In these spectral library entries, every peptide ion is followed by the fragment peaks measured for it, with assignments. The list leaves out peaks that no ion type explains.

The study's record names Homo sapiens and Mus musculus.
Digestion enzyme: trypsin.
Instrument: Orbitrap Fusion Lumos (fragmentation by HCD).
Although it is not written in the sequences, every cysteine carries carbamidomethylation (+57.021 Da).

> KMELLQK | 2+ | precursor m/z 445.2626
[
(147.113, 261) "y1"
(227.175, 23) "internal-LL"
(242.150, 83) "internal-LQ"
(243.116, 54) "b2-NH3"
(243.134, 49) "internal-EL"
(257.161, 145) "y2-H2O"
(258.145, 254) "y2-NH3"
(260.143, 50) "b2"
(261.090, 133) "internal-ME"
(275.172, 207) "y2"
(338.207, 25) "internal-ELL-H2O"
(355.234, 47) "internal-LLQ"
(356.218, 63) "internal-ELL"
(371.175, 54) "b3-H2O"
(372.159, 87) "b3-NH3"
(374.174, 258) "internal-MEL"
(388.255, 180) "y3"
(389.186, 61) "b3"
(436.749, 539) "precursor-NH3++"
(474.274, 34) "a4"
(484.274, 29) "internal-ELLQ"
(485.243, 167) "b4-NH3"
(487.258, 94) "internal-MELL"
(501.339, 170) "y4"
(502.269, 161) "b4"
(587.358, 87) "a5"
(598.326, 88) "b5-NH3"
(612.371, 74) "y5-H2O"
(613.357, 34) "y5-NH3"
(615.353, 219) "b5"
(630.381, 457) "y5"
(725.400, 29) "b6-H2O"
(726.385, 58) "b6-NH3"
(743.411, 83) "b6"
(744.396, 120) "y6-NH3"
(761.421, 1000) "y6"
]
Certainty: 99%

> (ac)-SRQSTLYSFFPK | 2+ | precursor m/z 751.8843
[
(147.113, 220) "y1"
(226.155, 153) "y2-H2O"
(244.166, 1000) "y2"
(391.234, 163) "y3"
(439.722, 54) "b7++"
(474.233, 74) "b8-H2O++"
(715.372, 127) "b6"
(742.882, 77) "precursor-H2O++"
(878.436, 115) "b7"
(947.458, 155) "b8-H2O"
(965.468, 206) "b8"
(1084.540, 165) "a9"
(1112.536, 448) "b9"
(1231.608, 529) "a10"
(1259.603, 902) "b10"
]
Certainty: 99%

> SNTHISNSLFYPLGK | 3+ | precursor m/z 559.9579
[
(147.113, 47) "y1"
(183.149, 60) "internal-PL-CO"
(202.082, 42) "b2"
(204.134, 198) "y2"
(211.144, 41) "internal-PL"
(268.166, 37) "internal-PLG"
(283.144, 124) "internal-FY-CO"
(311.139, 71) "internal-FY"
(317.218, 85) "y3"
(396.260, 63) "y4-H2O"
(408.192, 41) "internal-FYP"
(412.190, 116) "b8-H2O++"
(412.682, 48) "b8-NH3++"
(414.271, 1000) "y4"
(421.194, 85) "b8++"
(440.189, 104) "b4"
(525.278, 45) "a5"
(553.273, 210) "b5"
(577.334, 450) "y5"
(622.294, 37) "b6-H2O"
(640.305, 97) "b6"
(724.402, 896) "y6"
(736.337, 55) "b7-H2O"
(754.347, 123) "b7"
(823.368, 379) "b8-H2O"
(837.485, 91) "y7"
(841.378, 517) "b8"
(936.451, 122) "b9-H2O"
(954.462, 103) "b9"
(1101.529, 69) "b10"
]
Certainty: 99%

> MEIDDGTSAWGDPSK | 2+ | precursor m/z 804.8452
[
(147.113, 51) "y1"
(185.092, 23) "internal-PS"
(201.123, 26) "internal-ID-CO"
(229.118, 40) "internal-ID"
(233.096, 486) "a2"
(234.145, 58) "y2"
(243.080, 18) "b2-H2O"
(261.091, 1000) "b2"
(313.187, 44) "y3-H2O"
(331.198, 619) "y3"
(340.151, 31) "internal-EID-H2O"
(344.145, 51) "internal-IDD"
(358.161, 22) "internal-EID"
(359.135, 21) "internal-WGD"
(374.175, 92) "b3"
(389.131, 19) "internal-DDGT"
(446.225, 71) "y4"
(489.202, 61) "b4"
(503.246, 313) "y5"
(604.228, 41) "b5"
(665.799, 21) "y13-H2O++"
(674.805, 18) "y13++"
(689.326, 306) "y6"
(744.287, 20) "b7-H2O"
(760.363, 161) "y7"
(847.394, 321) "y8"
(902.355, 23) "b9-H2O"
(948.442, 132) "y9"
(987.452, 24) "y10-H2O"
(1005.463, 393) "y10"
(1102.479, 36) "y11-H2O"
(1120.490, 347) "y11"
(1217.505, 83) "y12-H2O"
(1235.516, 735) "y12"
(1330.589, 55) "y13-H2O"
(1348.600, 423) "y13"
(1459.632, 32) "y14-H2O"
(1477.641, 65) "y14"
]
Certainty: 99%